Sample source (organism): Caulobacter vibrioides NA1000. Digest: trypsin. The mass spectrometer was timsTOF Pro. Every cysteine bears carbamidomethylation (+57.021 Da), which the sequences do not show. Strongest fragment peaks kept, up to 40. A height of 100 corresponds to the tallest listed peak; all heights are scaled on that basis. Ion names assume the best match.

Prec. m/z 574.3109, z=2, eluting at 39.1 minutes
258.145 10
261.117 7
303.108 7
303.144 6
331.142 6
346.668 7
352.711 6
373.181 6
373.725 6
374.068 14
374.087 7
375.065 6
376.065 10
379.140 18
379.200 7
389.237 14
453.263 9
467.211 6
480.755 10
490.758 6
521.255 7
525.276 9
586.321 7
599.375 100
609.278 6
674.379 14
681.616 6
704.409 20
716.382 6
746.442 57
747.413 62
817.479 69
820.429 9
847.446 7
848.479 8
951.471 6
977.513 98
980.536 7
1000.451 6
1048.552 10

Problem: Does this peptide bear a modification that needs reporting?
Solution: No modifications to list.

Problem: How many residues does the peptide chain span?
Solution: 10 residues.

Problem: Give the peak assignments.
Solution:
389.24,y3 +LEK
599.38,y5 +PI
746.44,y6 +F
373.73,y6++
817.48,y7 +A
977.51,y8 +C
1048.55,y9 +A
331.14,b3 +VAC
258.15,y2-H2O
303.14,a3
379.14,int. CAF

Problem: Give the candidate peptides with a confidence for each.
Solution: VACAFPILEK
Chance of being right: 99%

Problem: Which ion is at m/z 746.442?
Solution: m/z 746.442 is labelled y6, which refers to the last 6 residues (FPILEK), charge 1+.

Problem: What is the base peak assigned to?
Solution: m/z 599.375 = y5; the last 5 residues (PILEK), charge 1+.